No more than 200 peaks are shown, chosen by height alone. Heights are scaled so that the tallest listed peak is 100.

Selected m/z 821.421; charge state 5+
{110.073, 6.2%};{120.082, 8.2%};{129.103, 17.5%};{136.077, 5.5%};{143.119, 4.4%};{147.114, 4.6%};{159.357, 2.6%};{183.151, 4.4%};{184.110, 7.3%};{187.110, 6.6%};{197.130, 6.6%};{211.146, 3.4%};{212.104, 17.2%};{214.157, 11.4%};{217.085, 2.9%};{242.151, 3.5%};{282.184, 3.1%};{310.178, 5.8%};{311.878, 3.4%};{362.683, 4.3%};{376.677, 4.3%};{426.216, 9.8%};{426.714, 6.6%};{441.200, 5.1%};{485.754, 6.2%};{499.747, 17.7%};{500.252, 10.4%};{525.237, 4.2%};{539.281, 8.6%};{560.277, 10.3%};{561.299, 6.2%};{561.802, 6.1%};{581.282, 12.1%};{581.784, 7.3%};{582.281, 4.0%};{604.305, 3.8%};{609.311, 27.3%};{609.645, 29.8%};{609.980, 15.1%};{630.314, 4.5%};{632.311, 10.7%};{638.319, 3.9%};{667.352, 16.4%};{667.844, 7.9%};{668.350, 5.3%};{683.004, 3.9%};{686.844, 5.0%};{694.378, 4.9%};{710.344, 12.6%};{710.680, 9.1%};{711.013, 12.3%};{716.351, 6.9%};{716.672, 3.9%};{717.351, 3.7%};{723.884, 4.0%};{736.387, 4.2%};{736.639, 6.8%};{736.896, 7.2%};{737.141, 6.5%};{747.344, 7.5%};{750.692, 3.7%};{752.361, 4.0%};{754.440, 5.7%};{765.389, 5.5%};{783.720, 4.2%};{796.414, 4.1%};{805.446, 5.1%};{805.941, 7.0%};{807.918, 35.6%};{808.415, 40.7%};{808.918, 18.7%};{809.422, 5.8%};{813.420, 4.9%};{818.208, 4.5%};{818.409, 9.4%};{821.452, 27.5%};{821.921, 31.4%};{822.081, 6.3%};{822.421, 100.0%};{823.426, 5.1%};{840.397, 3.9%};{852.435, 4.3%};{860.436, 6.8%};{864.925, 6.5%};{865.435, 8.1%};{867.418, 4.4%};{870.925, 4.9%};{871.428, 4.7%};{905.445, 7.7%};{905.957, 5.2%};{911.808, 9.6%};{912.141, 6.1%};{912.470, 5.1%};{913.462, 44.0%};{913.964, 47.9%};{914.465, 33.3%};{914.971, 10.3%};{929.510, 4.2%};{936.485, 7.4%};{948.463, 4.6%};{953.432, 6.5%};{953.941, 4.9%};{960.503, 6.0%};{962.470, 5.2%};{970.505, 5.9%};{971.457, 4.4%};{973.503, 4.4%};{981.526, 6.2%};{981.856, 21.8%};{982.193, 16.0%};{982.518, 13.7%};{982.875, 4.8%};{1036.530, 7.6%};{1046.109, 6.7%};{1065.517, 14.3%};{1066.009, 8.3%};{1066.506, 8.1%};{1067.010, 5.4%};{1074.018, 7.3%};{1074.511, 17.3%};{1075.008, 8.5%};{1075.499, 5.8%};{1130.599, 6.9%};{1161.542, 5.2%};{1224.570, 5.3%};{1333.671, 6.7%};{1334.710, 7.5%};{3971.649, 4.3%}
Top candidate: GATHFTHVFYPLTGLTAEKHDSFLVPDGKGGAIAEFSGK
Match confidence: high
Modifications: none; Chemical formula: C189H280N48O55; Theoretical neutral mass: 4102.0589 Da; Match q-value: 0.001
Labelled peaks: b9^2 = 499.747 | y1-H2O = 129.103 | b3-H2O = 212.104 | y14^2 = 667.352 | b10^2 = 581.282 | y19^3 = 632.311 | b9^2 iso1 = 500.252 | b8^2 = 426.216 | F immonium = 120.082 | b19^2 = 1036.530 | y10 = 936.485 | b10^2 iso1 = 581.784 | y14 = 1333.671 | y2-NH3 = 187.110 | b8^2 iso1 = 426.714 | y12^2 = 561.299 | y29^3 = 981.526 | H immonium = 110.073 | y12^2 iso1 = 561.802 | Y immonium = 136.077 | b14^2 = 765.389 | b10 = 1161.542 | y1 = 147.114 | b7^2 = 376.677 | b10^2 iso2 = 582.281 | b7 = 752.361 | y6 = 638.319 | GAI internal = 242.151

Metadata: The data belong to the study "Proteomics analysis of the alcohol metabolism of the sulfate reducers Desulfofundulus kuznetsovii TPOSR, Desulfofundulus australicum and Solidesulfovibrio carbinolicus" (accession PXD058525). Sample conditions: material: cells; genotype: wild type; treatment: electron donor: methanol; dose: 20 mM; medium: sulfate basal medium with cobalt and vitamin B12; time: mid-exponential phase. Digest: trypsin. Acquisition details: instrument Orbitrap Exploris 480, fragmentation HCD.